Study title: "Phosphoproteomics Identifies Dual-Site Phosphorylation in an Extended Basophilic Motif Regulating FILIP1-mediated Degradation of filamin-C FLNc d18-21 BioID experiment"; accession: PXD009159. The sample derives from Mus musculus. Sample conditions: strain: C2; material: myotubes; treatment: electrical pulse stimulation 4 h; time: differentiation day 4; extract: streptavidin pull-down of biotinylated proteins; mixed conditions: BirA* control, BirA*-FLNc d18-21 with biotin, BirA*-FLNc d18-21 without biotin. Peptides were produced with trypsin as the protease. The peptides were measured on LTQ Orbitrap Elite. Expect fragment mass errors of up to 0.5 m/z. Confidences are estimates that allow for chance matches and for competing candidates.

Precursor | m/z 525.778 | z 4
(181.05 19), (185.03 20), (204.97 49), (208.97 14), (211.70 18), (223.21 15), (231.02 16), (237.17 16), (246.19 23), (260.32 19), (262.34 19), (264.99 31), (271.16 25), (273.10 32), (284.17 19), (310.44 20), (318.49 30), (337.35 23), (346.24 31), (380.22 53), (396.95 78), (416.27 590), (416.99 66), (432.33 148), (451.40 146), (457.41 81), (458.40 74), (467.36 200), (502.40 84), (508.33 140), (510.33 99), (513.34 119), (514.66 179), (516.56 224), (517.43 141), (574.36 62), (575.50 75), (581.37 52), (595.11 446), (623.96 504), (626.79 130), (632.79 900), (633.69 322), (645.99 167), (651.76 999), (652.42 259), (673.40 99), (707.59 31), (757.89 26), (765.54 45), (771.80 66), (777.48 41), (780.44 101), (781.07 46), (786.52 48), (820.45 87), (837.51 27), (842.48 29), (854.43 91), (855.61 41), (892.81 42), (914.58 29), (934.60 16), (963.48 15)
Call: FGLSK[+8.0142]PSEPSEPTVTK[+8.0142]EDK[+8.0142] 99%
Mods: a heavy SILAC label on K5, a heavy SILAC label on K16 and a heavy SILAC label on K19; Monoisotopic mass: 2099.0849 Da; Intensity explained: 53%; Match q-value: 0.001; Species: Mus musculus; Measured neutral mass: 2099.083 Da
Peak annotations: 651.76 [y18^3], 632.79 [b12^2 or y17^3], 416.27 [y11^3], 623.96 [y11^2], 595.11 [y16^3], 467.36 [b9-H2O^2 or y8^2], 513.34 [a5], 780.44 [y14^2], 854.43 [b8], 204.97 [b2], 855.61 [b8 isotope], 837.51 [b8-NH3], 271.16 [b5^2]